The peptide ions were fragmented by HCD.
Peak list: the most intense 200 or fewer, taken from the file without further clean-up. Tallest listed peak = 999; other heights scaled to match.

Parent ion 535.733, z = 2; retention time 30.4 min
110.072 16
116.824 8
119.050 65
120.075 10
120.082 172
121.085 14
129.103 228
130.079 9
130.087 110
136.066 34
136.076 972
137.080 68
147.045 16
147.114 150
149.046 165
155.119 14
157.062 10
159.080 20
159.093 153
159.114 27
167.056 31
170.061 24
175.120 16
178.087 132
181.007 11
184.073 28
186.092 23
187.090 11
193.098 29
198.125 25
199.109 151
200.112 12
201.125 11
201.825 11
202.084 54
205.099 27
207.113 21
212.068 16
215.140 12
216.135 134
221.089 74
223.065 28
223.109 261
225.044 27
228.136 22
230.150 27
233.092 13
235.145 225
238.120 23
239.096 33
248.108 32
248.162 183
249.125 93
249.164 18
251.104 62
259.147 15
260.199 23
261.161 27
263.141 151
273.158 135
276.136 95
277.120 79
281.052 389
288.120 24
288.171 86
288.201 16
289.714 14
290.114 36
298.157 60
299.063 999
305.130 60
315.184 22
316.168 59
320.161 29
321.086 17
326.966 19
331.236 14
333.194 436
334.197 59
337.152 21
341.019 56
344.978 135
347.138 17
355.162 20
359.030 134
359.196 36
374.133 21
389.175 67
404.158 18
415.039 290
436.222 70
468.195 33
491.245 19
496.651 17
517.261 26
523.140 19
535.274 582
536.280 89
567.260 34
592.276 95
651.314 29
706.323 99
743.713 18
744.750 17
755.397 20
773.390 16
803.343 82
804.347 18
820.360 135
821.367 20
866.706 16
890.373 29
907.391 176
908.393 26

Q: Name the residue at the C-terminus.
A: Lysine (K)

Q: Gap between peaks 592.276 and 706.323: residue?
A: The step is 114.047; asparagine (N) has residue mass 114.043 and matches it.

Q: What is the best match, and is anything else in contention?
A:
#1 YSNNGSDWK (confidence 99%)

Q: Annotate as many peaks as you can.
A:
129.103  y1-H2O
130.087  y1-NH3
136.076  immonium Y
137.080  immonium Y iso1
147.114  y1
159.093  immonium W
223.109  a2
233.092  b2-H2O
251.104  b2
315.184  y2-H2O
316.168  y2-NH3
333.194  y2
334.197  y2 iso1
337.152  a3
347.138  b3-H2O
374.133  int NGSD
592.276  y5
706.323  y6
803.343  y7-NH3
804.347  y7-NH3 iso1
820.360  y7
821.367  y7 iso1
890.373  y8-NH3
907.391  y8
908.393  y8 iso1

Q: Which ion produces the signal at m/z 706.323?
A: m/z 706.323 is y6: the last 6 residues (NGSDWK), charge 1+.

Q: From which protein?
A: Neuropilin-1 (NRP1, O14786), residues 519 to 527.

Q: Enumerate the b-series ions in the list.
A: b2.